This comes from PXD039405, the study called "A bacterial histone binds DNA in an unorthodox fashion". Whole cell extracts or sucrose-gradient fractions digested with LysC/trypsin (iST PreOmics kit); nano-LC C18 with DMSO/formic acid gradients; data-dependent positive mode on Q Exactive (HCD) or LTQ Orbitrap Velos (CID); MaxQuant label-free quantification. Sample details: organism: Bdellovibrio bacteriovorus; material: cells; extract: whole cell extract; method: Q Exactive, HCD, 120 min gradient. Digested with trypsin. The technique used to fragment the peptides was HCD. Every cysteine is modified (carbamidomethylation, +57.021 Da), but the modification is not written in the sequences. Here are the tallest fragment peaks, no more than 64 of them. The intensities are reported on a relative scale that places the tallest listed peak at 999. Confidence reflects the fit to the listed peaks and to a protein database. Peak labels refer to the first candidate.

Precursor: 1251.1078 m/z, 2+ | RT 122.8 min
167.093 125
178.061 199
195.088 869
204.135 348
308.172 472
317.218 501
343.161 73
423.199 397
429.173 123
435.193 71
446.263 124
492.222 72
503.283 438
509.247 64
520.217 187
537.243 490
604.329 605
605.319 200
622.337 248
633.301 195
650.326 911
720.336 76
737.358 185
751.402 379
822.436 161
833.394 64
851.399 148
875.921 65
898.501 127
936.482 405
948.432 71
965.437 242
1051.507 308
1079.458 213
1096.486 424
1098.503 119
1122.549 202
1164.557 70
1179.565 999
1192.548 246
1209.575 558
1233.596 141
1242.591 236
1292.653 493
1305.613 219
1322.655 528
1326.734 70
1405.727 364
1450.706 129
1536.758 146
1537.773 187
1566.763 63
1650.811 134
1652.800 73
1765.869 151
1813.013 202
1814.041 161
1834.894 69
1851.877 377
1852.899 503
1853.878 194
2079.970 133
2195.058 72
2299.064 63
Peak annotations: 167.093 (a2); 195.088 (b2); 204.135 (y2); 308.172 (b3); 317.218 (y3); 343.161 (internal LDN); 423.199 (b4); 446.263 (y4); 503.283 (y5); 509.247 (a5); 520.217 (b5-NH3); 537.243 (b5); 604.329 (y6); 633.301 (b6-NH3); 650.326 (b6); 720.336 (b7-NH3); 737.358 (b7); 751.402 (y7); 822.436 (y8); 833.394 (b8-H2O); 851.399 (b8); 875.921 (b17^2+); 936.482 (y9); 948.432 (b9-NH3); 965.437 (b9); 1051.507 (y10); 1079.458 (b10-NH3); 1096.486 (b10); 1122.549 (y11); 1179.565 (y12); 1192.548 (b11-NH3); 1209.575 (b11); 1242.591 (p-NH3^2+); 1292.653 (y13); 1305.613 (b12-NH3); 1322.655 (b12); 1405.727 (y14); 1450.706 (b14); 1536.758 (y15); 1537.773 (y15 iso1); 1650.811 (y16); 1834.894 (y18-NH3); 1851.877 (y18)
Likeliest peptide: GHLDNISNNMLLGADNAFTGEIGK
Confidence in the match: 0.99
PTMs: none
Molecular formula: C106H169N31O37S
Calculated monoisotopic mass: 2500.2016 Da
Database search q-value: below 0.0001
Residues the ladder does not order: G1-H2, G23-K24